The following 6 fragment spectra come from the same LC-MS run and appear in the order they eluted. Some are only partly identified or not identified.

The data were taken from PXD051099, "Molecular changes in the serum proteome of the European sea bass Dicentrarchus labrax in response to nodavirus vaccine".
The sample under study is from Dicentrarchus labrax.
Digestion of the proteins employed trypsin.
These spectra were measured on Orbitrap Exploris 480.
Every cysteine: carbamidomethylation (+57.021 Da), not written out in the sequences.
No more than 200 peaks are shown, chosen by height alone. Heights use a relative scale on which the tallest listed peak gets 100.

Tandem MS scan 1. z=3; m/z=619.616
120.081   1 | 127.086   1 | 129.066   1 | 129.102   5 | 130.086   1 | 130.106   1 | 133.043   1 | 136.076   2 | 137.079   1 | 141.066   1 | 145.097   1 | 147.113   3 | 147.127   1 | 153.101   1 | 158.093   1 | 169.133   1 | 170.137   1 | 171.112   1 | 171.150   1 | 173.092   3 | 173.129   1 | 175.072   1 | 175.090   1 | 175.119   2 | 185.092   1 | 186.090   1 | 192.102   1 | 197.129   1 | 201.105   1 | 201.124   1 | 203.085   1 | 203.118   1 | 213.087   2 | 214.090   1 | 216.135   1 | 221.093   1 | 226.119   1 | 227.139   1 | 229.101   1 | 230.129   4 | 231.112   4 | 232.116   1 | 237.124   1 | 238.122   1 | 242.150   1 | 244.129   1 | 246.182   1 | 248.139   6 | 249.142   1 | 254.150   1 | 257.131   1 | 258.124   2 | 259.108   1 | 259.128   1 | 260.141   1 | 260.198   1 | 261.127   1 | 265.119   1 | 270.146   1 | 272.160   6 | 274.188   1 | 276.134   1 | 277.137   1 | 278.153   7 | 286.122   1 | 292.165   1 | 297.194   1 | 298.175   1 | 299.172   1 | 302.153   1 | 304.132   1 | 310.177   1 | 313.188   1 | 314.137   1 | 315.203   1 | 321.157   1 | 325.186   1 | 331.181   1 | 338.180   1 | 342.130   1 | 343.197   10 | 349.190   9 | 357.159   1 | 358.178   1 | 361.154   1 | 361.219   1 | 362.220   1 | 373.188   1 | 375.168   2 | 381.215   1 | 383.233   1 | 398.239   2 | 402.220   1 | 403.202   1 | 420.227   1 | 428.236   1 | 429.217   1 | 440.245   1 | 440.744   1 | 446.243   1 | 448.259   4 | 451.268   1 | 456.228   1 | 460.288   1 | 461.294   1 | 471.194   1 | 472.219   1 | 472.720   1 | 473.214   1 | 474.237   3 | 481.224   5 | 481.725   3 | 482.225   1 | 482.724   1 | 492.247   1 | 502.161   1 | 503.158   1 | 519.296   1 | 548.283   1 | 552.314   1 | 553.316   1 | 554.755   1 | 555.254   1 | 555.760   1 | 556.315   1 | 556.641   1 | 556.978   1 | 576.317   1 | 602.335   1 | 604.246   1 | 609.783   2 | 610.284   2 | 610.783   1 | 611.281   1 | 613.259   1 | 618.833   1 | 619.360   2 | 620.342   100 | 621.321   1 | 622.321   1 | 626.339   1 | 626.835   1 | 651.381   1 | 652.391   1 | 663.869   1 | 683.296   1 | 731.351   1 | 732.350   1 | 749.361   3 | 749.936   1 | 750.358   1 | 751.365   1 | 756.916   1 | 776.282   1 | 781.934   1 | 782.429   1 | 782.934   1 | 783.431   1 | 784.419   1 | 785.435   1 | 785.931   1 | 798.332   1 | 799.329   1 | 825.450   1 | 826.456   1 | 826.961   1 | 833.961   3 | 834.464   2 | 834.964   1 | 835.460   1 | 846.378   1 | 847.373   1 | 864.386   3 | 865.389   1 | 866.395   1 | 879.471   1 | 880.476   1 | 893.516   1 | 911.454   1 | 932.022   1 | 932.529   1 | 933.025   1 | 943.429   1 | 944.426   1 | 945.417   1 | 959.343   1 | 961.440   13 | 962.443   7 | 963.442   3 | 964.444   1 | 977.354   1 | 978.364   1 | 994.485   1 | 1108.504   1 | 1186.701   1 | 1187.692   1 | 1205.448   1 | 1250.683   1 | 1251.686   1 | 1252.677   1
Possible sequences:
  KDACEGDSGGPMVTLYR isolated at M+1 (high, 90%)
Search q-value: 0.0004
Fragment ions: 133.04 = immonium C(cam) | 136.08 = immonium Y | 137.08 = immonium Y iso1 | 158.09 = y1-17 | 175.12 = y1 | 216.14 = a2 | 226.12 = b2-18 | 229.10 = b4-18(2+) | 244.13 = b2 | 321.16 = y2-17 | 338.18 = y2 | 440.25 = y7(2+) | 440.74 = y7(2+) iso1 | 451.27 = y3 | 552.31 = y4 | 553.32 = y4 iso1 | 604.25 = b5 | 651.38 = y5 | 652.39 = y5 iso1 | 776.28 = b7 | 782.43 = y6 | 783.43 = y6 iso1 | 798.33 = y15-17(2+) | 864.39 = y16(2+) | 879.47 = y7 | 880.48 = y7 iso1 | 959.34 = b10-18 | 977.35 = b10 | 978.36 = b10 iso1 | 1205.45 = b12

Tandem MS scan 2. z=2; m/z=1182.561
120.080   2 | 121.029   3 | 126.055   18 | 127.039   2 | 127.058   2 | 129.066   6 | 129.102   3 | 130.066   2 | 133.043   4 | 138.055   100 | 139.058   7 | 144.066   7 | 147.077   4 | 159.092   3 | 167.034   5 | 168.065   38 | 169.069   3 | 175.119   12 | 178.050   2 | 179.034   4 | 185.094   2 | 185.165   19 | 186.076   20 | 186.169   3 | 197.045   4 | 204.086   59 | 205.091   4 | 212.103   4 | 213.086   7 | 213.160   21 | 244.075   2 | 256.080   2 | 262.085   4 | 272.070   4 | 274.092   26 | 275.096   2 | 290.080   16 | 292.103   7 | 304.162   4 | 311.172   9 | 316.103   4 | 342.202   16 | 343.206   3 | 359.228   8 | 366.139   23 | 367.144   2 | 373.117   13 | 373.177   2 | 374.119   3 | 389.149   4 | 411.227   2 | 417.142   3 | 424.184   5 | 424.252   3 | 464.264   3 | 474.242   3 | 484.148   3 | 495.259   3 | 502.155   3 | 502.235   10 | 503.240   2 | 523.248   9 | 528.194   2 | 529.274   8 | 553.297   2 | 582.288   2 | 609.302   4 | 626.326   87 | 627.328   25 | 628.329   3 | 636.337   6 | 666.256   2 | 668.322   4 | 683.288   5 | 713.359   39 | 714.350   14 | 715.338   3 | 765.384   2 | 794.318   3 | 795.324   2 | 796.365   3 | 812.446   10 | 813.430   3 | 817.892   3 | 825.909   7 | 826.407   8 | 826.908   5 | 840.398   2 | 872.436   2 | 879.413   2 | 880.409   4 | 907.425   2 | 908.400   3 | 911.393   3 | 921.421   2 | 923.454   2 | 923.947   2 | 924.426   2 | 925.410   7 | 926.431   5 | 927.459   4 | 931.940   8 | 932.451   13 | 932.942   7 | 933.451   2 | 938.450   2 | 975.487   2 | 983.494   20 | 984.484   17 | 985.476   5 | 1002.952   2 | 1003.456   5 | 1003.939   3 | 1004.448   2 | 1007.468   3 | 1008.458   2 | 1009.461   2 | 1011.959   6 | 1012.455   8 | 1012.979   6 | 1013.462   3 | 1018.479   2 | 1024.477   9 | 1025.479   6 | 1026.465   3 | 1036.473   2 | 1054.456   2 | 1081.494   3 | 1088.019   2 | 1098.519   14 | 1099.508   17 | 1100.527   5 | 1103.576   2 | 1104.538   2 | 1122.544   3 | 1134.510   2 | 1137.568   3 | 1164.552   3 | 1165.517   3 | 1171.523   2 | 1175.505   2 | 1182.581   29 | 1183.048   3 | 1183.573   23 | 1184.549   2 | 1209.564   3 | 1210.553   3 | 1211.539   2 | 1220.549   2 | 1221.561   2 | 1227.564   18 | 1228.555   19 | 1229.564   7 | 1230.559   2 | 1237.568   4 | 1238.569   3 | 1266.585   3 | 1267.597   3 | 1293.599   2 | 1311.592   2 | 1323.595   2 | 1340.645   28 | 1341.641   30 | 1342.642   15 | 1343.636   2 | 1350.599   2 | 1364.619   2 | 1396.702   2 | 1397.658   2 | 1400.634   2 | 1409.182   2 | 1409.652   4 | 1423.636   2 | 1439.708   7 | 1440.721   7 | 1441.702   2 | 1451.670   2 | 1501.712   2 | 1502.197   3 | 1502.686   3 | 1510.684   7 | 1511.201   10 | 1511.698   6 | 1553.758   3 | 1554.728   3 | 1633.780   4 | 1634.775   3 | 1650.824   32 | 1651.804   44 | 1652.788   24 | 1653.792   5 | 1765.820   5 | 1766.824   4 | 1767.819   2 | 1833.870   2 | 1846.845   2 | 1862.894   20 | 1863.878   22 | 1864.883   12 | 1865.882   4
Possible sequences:
  IVECPDPNVLENGN(deam)VSPPQER (low, 60%)
  IVECPDPNVLEN(deam)GNVSPPQER (very low, 30%)
Localization is not certain.
Fragment ions, assuming the first: 133.04 = immonium C(cam) | 175.12 = y1 | 185.17 = a2 | 186.17 = a2 iso1 | 213.16 = b2 | 304.16 = y2 | 311.17 = internal PNV | 342.20 = b3 | 343.21 = b3 iso1 | 373.12 = internal CPD | 374.12 = internal CPD iso1 | 389.15 = internal VEC | 424.18 = internal PDPN | 474.24 = a4 | 502.24 = b4 | 503.24 = b4 iso1 | 523.25 = internal PDPNV | 529.27 = y4 | 553.30 = internal PNVLE | 609.30 = y5-17 | 626.33 = y5 | 627.33 = y5 iso1 | 628.33 = y5 iso2 | 636.34 = internal PDPNVL | 713.36 = y6 | 825.91 = y15(2+) | 826.41 = y15(2+) iso1 | 826.91 = y15(2+) iso2 | 925.41 = b8 | 927.46 = y8 | 931.94 = y17(2+) | 984.48 = y9 | 1002.95 = y18-18(2+) | 1003.46 = y18-17(2+) | 1011.96 = y18(2+) | 1012.46 = y18(2+) iso1 | 1024.48 = b9 | 1025.48 = b9 iso1 | 1081.49 = y10-17 | 1098.52 = y10 | 1137.57 = b10 | 1209.56 = y11-18 | 1227.56 = y11 | 1340.65 = y12 | 1341.64 = y12 iso1 | 1342.64 = y12 iso2 | 1343.64 = y12 iso3 | 1439.71 = y13 | 1440.72 = y13 iso1 | 1553.76 = y14 | 1650.82 = y15 | 1765.82 = y16 | 1766.82 = y16 iso1 | 1767.82 = y16 iso2 | 1862.89 = y17

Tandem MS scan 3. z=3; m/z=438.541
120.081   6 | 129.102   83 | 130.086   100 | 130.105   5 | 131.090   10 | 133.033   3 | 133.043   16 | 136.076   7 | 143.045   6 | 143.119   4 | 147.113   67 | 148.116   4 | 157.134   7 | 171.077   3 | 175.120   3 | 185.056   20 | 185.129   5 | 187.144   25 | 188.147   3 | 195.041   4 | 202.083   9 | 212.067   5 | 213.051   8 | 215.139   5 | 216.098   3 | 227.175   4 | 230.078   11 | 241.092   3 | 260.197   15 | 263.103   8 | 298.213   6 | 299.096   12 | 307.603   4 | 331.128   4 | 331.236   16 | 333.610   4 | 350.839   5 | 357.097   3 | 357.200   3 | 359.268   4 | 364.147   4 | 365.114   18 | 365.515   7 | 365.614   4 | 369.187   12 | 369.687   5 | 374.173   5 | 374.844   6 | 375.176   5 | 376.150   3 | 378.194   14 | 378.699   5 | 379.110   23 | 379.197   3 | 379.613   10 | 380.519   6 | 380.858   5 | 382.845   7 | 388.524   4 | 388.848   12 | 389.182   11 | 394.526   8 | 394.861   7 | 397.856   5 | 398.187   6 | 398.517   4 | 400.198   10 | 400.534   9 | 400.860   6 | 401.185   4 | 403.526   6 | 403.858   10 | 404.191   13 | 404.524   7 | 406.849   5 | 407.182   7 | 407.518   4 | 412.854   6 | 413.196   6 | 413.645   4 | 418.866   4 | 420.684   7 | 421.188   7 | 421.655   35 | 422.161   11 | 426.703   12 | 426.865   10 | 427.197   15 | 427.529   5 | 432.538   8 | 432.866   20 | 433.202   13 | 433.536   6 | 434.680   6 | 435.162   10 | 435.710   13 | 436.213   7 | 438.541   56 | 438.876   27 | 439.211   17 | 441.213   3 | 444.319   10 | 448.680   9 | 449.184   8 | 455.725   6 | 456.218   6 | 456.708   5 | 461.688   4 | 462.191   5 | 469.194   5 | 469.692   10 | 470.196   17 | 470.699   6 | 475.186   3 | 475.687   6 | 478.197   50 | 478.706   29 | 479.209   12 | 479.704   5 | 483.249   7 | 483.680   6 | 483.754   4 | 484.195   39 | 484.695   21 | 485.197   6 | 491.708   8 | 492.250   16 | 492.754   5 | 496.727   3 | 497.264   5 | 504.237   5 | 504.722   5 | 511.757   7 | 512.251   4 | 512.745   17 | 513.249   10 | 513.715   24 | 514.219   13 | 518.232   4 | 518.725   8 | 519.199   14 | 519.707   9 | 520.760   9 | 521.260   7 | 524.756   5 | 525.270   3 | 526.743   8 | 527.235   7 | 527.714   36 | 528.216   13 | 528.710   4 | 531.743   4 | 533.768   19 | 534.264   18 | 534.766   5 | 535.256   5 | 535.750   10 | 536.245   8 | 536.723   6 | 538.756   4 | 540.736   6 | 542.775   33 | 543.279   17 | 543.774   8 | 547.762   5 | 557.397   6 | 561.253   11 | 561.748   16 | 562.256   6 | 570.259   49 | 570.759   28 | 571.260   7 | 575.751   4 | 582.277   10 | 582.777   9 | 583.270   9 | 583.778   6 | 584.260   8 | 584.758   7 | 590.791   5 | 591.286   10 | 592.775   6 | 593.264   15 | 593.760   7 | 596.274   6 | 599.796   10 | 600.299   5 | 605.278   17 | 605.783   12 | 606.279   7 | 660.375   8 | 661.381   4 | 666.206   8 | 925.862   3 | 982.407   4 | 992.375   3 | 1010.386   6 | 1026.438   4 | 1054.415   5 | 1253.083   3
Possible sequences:
  DNTIDCIIAIK and a calcium ion in place of two protons (+37.947 Da), position not fixed by the fragments (high, 90%)
Fragment ions: 129.10 = y1-18 | 130.09 = y1-17 | 130.11 = y1-18 iso1 | 131.09 = y1-17 iso1 | 133.04 = immonium C(cam) | 147.11 = y1 | 148.12 = y1 iso1 | 202.08 = a2 | 212.07 = b2-18 | 213.05 = b2-17 | 230.08 = b2 | 260.20 = y2 | 298.21 = internal IIA | 331.13 = b3 | 331.24 = y3 | 400.20 = y10(3+) | 400.53 = y10(3+) iso1 | 426.70 = y7-18(2+) | 427.20 = y7-17(2+) | 432.54 = precursor-18(3+) | 432.87 = precursor-17(3+) | 433.20 = precursor-17(3+) iso1 | 433.54 = precursor-17(3+) iso2 | 435.71 = y7(2+) | 436.21 = y7(2+) iso1 | 438.54 = precursor(3+) | 438.88 = precursor(3+) iso1 | 439.21 = precursor(3+) iso2 | 444.32 = y4 | 483.25 = y8-18(2+) | 483.75 = y8-18(2+) iso1 | 492.25 = y8(2+) | 492.75 = y8(2+) iso1 | 533.77 = y9-18(2+) | 542.78 = y9(2+) | 543.28 = y9(2+) iso1 | 557.40 = y5 | 590.79 = y10-18(2+) | 591.29 = y10-17(2+) | 599.80 = y10(2+) | 600.30 = y10(2+) iso1 | 1054.42 = b9

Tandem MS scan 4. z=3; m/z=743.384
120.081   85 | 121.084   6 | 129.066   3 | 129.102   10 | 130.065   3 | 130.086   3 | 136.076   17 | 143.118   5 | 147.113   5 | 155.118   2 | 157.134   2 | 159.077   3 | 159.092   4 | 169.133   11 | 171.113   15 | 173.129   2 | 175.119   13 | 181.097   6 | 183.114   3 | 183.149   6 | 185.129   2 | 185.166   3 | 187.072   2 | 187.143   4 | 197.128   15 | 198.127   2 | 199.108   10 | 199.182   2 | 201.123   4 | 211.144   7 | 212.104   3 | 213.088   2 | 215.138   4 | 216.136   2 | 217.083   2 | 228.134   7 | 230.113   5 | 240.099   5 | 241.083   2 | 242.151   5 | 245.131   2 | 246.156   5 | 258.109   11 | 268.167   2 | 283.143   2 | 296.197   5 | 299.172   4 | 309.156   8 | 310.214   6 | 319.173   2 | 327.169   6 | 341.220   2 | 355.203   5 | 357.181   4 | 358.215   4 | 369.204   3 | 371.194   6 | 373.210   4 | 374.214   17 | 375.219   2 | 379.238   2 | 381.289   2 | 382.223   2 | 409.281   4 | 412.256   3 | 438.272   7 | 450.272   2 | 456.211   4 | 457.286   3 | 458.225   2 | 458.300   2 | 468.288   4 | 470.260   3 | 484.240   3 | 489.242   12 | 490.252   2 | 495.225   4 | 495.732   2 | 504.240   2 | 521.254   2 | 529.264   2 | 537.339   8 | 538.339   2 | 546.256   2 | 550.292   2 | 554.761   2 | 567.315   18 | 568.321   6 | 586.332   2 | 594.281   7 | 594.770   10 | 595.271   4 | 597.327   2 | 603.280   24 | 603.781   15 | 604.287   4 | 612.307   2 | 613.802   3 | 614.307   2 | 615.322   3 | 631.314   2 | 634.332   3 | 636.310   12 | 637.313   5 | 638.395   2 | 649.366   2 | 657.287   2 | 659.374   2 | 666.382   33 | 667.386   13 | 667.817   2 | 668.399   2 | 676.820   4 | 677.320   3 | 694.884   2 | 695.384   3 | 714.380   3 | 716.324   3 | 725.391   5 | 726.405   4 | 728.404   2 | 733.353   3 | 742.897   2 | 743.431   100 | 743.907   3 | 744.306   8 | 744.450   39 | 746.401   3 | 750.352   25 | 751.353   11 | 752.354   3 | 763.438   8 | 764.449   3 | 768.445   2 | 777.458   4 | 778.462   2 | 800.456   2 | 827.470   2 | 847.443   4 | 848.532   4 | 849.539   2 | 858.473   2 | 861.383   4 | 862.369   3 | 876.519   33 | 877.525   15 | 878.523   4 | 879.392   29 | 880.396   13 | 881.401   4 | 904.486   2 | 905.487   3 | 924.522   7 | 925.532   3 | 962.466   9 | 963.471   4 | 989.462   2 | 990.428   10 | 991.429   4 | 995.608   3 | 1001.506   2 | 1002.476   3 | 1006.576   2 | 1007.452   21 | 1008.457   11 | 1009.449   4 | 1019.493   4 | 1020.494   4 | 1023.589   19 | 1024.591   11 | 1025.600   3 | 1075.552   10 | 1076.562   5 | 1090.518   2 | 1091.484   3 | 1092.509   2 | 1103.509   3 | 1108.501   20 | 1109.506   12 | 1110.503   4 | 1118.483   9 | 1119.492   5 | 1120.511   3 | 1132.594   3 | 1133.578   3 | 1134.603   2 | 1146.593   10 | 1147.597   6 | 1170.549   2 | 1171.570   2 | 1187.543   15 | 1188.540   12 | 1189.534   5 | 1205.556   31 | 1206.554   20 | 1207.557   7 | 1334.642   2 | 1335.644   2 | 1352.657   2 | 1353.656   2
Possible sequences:
  VPVLQEPLFPTQENFDQAR (very high, 99%)
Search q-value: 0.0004
Fragment ions: 120.08 = immonium F | 121.08 = immonium F iso1 | 169.13 = a2 | 171.11 = internal PT-28 | 175.12 = y1 | 181.10 = internal PT-18 | 183.15 = internal PL-28 | 197.13 = b2 | 199.11 = internal PT | 211.14 = internal PL | 212.10 = internal TQ-18 | 230.11 = internal TQ | 240.10 = internal QE-18 | 242.15 = internal LQ | 245.13 = internal FP | 246.16 = y2 | 258.11 = internal QE | 296.20 = b3 | 310.21 = internal PVL | 341.22 = internal VLQ | 358.22 = internal PLF | 371.19 = internal LQE | 374.21 = y3 | 375.22 = y3 iso1 | 381.29 = a4 | 409.28 = b4 | 438.27 = internal PVLQ | 456.21 = internal PTQE | 470.26 = internal VLQE | 489.24 = y4 | 495.23 = y8-18(2+) | 537.34 = b5 | 538.34 = b5 iso1 | 567.32 = internal PVLQE | 568.32 = internal PVLQE iso1 | 594.28 = y10-18(2+) | 594.77 = y10-17(2+) | 595.27 = y10-17(2+) iso1 | 603.28 = y10(2+) | 603.78 = y10(2+) iso1 | 604.29 = y10(2+) iso2 | 636.31 = y5 | 637.31 = y5 iso1 | 666.38 = b6 | 667.39 = b6 iso1 | 676.82 = y11(2+) | 677.32 = y11(2+) iso1 | 733.35 = y12(2+) | 746.40 = b7-17 | 750.35 = y6 | 751.35 = y6 iso1 | 752.35 = y6 iso2 | 763.44 = b7 | 861.38 = y7-18 | 862.37 = y7-17 | 876.52 = b8 | 877.53 = b8 iso1 | 878.52 = b8 iso2 | 879.39 = y7 | 880.40 = y7 iso1 | 881.40 = y7 iso2 | 990.43 = y8-17 | 991.43 = y8-17 iso1 | 1007.45 = y8 | 1008.46 = y8 iso1 | 1023.59 = b9 | 1024.59 = b9 iso1 | 1025.60 = b9 iso2 | 1091.48 = y9-17 | 1108.50 = y9 | 1109.51 = y9 iso1 | 1110.50 = y9 iso2 | 1187.54 = y10-18 | 1188.54 = y10-18 iso1 | 1189.53 = y10-18 iso2 | 1205.56 = y10 | 1206.55 = y10 iso1 | 1207.56 = y10 iso2

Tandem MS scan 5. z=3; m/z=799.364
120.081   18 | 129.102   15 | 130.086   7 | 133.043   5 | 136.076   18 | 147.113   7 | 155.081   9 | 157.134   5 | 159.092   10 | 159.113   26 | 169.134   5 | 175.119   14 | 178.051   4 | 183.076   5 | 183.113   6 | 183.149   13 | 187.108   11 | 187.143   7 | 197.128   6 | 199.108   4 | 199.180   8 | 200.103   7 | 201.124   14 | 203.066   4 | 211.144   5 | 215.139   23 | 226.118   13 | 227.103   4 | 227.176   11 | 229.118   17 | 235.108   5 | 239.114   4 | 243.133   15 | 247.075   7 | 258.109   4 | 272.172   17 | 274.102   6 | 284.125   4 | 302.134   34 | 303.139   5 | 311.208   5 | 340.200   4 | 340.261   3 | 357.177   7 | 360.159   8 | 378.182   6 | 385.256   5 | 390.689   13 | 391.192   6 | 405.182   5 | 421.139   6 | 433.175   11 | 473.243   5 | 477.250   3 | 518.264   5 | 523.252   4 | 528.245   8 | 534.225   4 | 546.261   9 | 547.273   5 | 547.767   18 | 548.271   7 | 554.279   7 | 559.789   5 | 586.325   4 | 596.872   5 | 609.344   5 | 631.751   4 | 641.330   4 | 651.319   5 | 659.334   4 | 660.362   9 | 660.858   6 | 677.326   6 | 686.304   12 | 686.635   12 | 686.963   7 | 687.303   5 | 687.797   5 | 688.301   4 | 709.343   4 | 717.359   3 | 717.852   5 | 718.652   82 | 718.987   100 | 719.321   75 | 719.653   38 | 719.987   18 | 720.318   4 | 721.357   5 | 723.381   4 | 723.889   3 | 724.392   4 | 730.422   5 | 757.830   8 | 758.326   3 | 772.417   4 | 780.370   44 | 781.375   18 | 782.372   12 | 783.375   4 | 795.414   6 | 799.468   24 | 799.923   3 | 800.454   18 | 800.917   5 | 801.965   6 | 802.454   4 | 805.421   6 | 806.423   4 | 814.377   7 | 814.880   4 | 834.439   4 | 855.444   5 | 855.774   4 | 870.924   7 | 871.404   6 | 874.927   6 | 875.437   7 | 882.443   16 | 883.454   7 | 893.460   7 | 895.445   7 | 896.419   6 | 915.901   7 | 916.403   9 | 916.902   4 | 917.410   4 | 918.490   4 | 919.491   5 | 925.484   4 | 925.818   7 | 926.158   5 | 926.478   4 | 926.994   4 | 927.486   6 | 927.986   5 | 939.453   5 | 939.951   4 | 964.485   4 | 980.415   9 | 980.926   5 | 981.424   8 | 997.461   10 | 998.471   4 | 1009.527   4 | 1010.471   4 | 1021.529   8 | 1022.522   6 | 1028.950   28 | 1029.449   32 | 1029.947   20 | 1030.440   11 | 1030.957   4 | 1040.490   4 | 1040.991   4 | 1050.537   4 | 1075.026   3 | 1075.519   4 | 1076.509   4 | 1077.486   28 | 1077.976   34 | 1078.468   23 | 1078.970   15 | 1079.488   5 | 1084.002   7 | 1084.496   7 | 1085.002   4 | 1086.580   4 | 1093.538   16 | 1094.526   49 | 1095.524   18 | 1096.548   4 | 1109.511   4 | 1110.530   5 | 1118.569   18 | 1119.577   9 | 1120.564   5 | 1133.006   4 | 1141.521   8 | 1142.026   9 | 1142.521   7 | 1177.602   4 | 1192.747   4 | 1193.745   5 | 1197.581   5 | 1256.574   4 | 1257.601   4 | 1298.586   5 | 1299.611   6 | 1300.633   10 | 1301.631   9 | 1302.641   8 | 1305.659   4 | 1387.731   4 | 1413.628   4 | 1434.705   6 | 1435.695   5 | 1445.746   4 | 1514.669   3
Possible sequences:
  LEPPEAQMECAPGALPEMFTR with a sodium ion in place of a proton (+21.982 Da); the site is not settled (high, 90%)
Fragment ions: 120.08 = immonium F | 133.04 = immonium C(cam) | 175.12 = y1 | 215.14 = a2 | 226.12 = internal APG | 243.13 = b2 | 390.69 = y6(2+) | 391.19 = y6(2+) iso1 | 523.25 = internal PPEAQ | 554.28 = y4 | 559.79 = y10(2+) | 686.30 = y18(3+) | 686.64 = y18(3+) iso1 | 686.96 = y18(3+) iso2 | 687.30 = y18(3+) iso3 | 718.65 = y19(3+) | 718.99 = y19(3+) iso1 | 719.32 = y19(3+) iso2 | 719.65 = y19(3+) iso3 | 780.37 = y6 | 781.38 = y6 iso1 | 782.37 = y6 iso2 | 783.38 = y6 iso3 | 875.44 = y7-18 | 893.46 = y7 | 896.42 = b8 | 915.90 = y16(2+) | 916.40 = y16(2+) iso1 | 916.90 = y16(2+) iso2 | 917.41 = y16(2+) iso3 | 964.49 = y8 | 980.42 = y17(2+) | 1021.53 = y9 | 1028.95 = y18(2+) | 1029.45 = y18(2+) iso1 | 1029.95 = y18(2+) iso2 | 1030.44 = y18(2+) iso3 | 1077.49 = y19(2+) | 1118.57 = y10 | 1119.58 = y10 iso1 | 1133.01 = y20-18(2+)

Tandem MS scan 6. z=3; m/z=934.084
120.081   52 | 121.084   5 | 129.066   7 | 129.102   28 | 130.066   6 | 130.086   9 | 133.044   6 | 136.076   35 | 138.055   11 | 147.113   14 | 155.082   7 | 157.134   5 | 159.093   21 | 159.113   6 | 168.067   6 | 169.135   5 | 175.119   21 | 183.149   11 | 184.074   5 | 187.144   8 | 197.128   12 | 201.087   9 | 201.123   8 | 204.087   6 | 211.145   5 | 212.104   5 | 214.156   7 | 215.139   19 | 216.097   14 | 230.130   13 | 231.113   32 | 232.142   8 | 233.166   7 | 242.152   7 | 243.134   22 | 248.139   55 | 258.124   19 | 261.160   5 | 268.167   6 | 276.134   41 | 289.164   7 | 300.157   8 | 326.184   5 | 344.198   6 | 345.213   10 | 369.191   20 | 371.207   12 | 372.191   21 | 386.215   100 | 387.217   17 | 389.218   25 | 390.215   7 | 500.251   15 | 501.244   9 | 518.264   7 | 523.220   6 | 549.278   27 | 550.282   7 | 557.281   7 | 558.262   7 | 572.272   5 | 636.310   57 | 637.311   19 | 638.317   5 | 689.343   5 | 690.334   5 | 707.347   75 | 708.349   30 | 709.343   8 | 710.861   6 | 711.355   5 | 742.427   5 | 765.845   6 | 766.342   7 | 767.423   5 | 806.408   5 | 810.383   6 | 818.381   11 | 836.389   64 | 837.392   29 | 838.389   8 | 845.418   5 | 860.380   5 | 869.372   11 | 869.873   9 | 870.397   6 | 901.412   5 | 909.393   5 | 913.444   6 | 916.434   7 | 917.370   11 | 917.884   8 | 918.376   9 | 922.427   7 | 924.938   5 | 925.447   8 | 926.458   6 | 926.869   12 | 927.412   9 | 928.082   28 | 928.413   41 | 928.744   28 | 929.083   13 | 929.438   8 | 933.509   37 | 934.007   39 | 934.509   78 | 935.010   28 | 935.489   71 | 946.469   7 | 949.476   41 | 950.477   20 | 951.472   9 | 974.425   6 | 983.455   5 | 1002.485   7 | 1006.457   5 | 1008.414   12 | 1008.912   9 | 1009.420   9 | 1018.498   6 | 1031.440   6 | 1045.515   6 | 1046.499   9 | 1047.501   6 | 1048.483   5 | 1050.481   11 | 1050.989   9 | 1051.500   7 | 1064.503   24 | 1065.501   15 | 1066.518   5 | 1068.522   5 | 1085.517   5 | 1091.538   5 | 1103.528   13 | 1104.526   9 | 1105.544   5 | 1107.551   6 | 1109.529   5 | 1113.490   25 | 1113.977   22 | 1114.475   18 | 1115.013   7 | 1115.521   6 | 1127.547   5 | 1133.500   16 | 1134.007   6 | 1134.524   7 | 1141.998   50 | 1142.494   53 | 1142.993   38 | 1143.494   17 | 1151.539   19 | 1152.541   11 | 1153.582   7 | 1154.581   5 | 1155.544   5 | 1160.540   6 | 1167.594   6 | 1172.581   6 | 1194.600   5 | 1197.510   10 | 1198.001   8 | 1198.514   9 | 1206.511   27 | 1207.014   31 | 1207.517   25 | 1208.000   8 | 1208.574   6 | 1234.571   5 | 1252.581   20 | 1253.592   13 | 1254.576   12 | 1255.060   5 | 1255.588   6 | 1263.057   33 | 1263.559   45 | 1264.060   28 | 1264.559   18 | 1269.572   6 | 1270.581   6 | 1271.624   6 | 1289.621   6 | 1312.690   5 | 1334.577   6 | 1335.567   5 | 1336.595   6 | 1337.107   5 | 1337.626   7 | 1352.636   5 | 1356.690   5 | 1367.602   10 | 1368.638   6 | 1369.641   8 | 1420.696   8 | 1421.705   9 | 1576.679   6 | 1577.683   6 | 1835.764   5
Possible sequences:
  QFLEGPLYDSNFDTSDLEASYPGGR + a sodium ion in place of a proton (+21.982 Da) (site open) (high, 90%)
Fragment ions: 120.08 = immonium F | 121.08 = immonium F iso1 | 136.08 = immonium Y | 155.08 = internal GP | 175.12 = y1 | 183.15 = internal PL-28 | 201.09 = internal EA | 211.15 = internal PL | 212.10 = internal PGG | 215.14 = internal LE-28 | 232.14 = y2 | 233.17 = internal FL-28 | 243.13 = internal LE | 248.14 = a2 | 258.12 = b2-18 | 261.16 = internal FL | 268.17 = internal GPL | 276.13 = b2 | 289.16 = y3 | 300.16 = internal LEG | 369.19 = y4-17 | 371.21 = b3-18 | 372.19 = b3-17 | 386.22 = y4 | 387.22 = y4 iso1 | 389.22 = b3 | 500.25 = b4-18 | 518.26 = b4 | 549.28 = y5 | 550.28 = y5 iso1 | 558.26 = b5-17 | 636.31 = y6 | 637.31 = y6 iso1 | 638.32 = y6 iso2 | 689.34 = y7-18 | 707.35 = y7 | 708.35 = y7 iso1 | 818.38 = y8-18 | 836.39 = y8 | 837.39 = y8 iso1 | 838.39 = y8 iso2 | 869.37 = y16(2+) | 869.87 = y16(2+) iso1 | 917.88 = y17-18(2+) | 928.08 = precursor-18(3+) | 928.41 = precursor-18(3+) iso1 | 928.74 = precursor-18(3+) iso2 | 929.08 = precursor-18(3+) iso3 | 949.48 = y9 | 950.48 = y9 iso1 | 951.47 = y9 iso2 | 1008.41 = y18(2+) | 1008.91 = y18(2+) iso1 | 1009.42 = y18(2+) iso2 | 1064.50 = y10 | 1065.50 = y10 iso1 | 1113.49 = y20(2+) | 1142.00 = y21(2+) | 1142.49 = y21(2+) iso1 | 1142.99 = y21(2+) iso2 | 1143.49 = y21(2+) iso3 | 1151.54 = y11 | 1152.54 = y11 iso1 | 1197.51 = y22-18(2+) | 1206.51 = y22(2+) | 1207.01 = y22(2+) iso1 | 1207.52 = y22(2+) iso2 | 1234.57 = y12-18 | 1252.58 = y12 | 1253.59 = y12 iso1 | 1263.06 = y23(2+) | 1263.56 = y23(2+) iso1 | 1264.06 = y23(2+) iso2 | 1264.56 = y23(2+) iso3 | 1336.60 = y24(2+) | 1337.11 = y24(2+) iso1